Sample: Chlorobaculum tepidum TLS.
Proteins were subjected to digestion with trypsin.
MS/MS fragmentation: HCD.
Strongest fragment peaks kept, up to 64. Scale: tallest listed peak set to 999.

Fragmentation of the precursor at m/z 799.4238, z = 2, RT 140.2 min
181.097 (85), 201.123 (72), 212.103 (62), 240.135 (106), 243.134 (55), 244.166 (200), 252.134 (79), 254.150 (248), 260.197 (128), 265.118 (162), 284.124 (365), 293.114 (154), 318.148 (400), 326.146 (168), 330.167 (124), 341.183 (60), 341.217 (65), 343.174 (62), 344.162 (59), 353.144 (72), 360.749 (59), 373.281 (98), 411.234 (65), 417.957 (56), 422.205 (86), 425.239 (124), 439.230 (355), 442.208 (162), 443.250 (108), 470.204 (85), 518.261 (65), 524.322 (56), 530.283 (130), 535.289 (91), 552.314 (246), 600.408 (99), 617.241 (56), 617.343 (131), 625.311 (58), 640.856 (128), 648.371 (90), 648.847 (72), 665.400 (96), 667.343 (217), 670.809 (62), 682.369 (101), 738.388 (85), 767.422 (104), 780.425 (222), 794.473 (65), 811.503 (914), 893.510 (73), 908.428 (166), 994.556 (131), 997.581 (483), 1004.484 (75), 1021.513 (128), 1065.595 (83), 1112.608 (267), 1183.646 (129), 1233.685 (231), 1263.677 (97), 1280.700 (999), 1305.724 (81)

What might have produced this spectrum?
VAM(ox)PADWPNNLLIK, almost certain

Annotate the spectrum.
1280.700: y11, 811.503: y7, 997.581: y8, 318.148: b3, 284.124: PAD internal, 439.230: PNNL internal, 1112.608: y9, 254.150: b3-CH4SO, 552.314: PNNLL internal, 326.146: PNN internal, 1183.646: y10, 260.197: y2, 640.856: y11^2+, 767.422: prec-CH4SO^2+, 600.408: y5, 373.281: y3, 1263.677: y11-NH3, 665.400: PNNLLI internal, 470.204: PADW internal, 341.217: NLL internal, 794.473: y7-NH3

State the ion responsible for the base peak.
At m/z 1280.700: y11, corresponding to the last 11 residues (PADWPNNLLIK), charge 1+.

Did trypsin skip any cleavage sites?
Zero.

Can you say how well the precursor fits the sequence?
Theoretical m/z = 799.4240, thus error = -0.2 ppm.